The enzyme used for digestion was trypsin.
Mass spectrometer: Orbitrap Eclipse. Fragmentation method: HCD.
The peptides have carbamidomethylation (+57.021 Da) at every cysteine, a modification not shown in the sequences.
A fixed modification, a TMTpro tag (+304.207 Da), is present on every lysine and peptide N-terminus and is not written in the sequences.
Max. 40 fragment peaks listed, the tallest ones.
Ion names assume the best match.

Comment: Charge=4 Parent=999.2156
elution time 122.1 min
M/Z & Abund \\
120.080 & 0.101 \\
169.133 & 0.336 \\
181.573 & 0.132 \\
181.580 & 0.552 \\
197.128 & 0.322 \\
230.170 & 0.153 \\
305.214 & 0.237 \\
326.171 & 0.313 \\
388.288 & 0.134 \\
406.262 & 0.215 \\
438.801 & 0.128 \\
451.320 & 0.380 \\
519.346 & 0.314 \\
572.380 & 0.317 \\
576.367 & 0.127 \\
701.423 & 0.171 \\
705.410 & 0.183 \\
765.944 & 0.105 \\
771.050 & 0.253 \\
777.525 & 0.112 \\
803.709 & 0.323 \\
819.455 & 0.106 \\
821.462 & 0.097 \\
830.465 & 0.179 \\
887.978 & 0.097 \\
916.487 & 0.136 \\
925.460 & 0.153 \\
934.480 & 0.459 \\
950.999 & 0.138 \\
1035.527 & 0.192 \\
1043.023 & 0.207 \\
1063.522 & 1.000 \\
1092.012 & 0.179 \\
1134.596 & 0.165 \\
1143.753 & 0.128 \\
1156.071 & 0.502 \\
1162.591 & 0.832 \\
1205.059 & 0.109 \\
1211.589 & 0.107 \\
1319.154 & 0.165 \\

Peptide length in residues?
A total of 30 residues.

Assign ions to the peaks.
y1 +K = 451.320, y4 +LGR = 777.525, y5^2 +V = 438.801, y8 +GPI = 1143.753, y8^2 = 572.380, y10^2 +EE = 701.423, y11^2 +E = 765.944, y12^2 +E = 830.465, y13^2 +D = 887.978, y14^2 +G = 916.487, b1 +T = 406.262, b2 +I = 519.346, b3 +G = 576.367, b4 +E = 705.410, b5 +N = 819.455, b6 +D = 934.480, b7 +E = 1063.522, b8 +V = 1162.591, y12-H2O^2 = 821.462, y15-H3PO4^2 = 950.999, y17-H3PO4^2 = 1092.012, y19-H3PO4^2 = 1205.059, a7 = 1035.527, a8 = 1134.596, internal-VP-CO = 169.133, internal-VP = 197.128, internal-EVP = 326.171, intact tag = 305.214

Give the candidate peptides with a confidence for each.
TIGENDEVPVEPES(ph)DS(ph)GDEEEEGPIVLGRK
Chance of being right: 99%
Close rivals: nothing close

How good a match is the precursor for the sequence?
Calc. m/z 999.2151, error +0.5 ppm.